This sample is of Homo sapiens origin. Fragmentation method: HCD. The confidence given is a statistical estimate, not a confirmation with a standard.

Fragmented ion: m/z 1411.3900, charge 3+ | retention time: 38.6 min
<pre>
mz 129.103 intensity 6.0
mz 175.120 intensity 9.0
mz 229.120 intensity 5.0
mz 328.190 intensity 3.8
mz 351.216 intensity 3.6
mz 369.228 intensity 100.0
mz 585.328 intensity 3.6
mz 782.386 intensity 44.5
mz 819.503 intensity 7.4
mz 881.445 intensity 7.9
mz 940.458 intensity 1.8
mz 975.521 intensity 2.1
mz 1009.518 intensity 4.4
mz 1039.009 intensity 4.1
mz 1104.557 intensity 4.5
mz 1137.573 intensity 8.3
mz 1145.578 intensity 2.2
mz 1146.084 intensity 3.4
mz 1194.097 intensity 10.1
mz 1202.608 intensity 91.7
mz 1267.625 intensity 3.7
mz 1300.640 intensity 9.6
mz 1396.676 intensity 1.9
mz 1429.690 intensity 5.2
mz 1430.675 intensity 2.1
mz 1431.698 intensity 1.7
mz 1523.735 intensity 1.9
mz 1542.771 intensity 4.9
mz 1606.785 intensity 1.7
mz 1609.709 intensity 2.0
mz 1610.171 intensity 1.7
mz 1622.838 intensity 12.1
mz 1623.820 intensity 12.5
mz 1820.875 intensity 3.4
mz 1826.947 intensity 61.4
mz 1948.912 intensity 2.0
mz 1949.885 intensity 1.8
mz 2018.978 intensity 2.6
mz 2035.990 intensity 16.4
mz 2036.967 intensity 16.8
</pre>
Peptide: IEHFMFGEPRKLLTKDLVKEN(+0.98)YLEYQQVPNSDPPR - 0.55 / IEHFMFGEPRKLLTKDLVKENYLEYQQVPNSDPPR as its M+1 isotope - 0.30
The 1 Da shift has two readings: isotope or deamidation.
Organism: Homo sapiens
Precursor neutral mass: 4231.148 Da
Peak labels (first sequence):
175.120 → y1
229.120 → int(DL)
328.190 → int(DLV)
351.216 → y3-H2O
369.228 → y3
782.386 → y7
881.445 → y8
1009.518 → y9
1137.573 → y10
1145.578 → y19^2
1146.084 → y19^2 13C
1194.097 → y20-H2O^2
1300.640 → y11
1429.690 → y12
1542.771 → y13
1820.875 → y15
1949.885 → y16